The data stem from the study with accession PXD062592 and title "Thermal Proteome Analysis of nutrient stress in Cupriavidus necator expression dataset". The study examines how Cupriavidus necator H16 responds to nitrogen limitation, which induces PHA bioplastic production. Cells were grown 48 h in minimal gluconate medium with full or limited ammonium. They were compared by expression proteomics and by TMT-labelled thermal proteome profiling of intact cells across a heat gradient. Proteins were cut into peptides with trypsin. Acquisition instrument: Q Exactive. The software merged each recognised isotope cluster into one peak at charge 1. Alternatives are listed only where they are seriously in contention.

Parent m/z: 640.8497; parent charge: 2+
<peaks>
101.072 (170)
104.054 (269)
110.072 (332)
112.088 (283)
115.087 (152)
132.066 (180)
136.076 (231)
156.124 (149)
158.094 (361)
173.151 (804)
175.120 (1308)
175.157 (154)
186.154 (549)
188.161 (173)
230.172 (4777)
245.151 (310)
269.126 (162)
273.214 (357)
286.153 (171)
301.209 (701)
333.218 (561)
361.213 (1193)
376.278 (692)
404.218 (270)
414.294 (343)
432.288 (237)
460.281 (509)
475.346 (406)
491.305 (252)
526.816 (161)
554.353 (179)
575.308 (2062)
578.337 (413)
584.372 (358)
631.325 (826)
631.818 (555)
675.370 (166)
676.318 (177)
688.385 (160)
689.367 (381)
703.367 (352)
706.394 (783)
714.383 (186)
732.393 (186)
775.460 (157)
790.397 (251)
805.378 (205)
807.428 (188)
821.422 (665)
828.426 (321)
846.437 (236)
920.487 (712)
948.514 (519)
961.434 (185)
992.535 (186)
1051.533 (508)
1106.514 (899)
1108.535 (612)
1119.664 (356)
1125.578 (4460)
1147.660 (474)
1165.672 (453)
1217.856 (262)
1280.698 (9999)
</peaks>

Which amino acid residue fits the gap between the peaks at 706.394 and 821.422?
The spacing of 115.028 matches aspartate (D), whose residue mass is 115.027.

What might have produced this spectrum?
- [TMT6plex]-MVDQSK[TMT6plex]N[Deamidated] (99%)

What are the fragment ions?
1280.698  prec
230.172  cleaved tag
575.308  b3
361.213  b1
706.394  y4
920.487  y6
821.422  y5
333.218  a1
460.281  b2
1147.660  b6
578.337  y3
689.367  y4-NH3
1119.664  a6
703.367  b4
104.054  Imm-M
491.305  y2
790.397  b5
432.288  a2
101.072  Imm-Q
675.370  a4
688.385  y4-H2O

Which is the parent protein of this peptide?
Ketol-acid reductoisomerase (NADP(+)) (ilvC, Q0KCU2), residues 332 to 338.

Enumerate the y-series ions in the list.
y2, y3, y4, y5 and y6.

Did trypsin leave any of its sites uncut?
Yes, 1; the enzyme did not cut after K6.

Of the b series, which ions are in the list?
b1, b2, b3, b4, b5 and b6.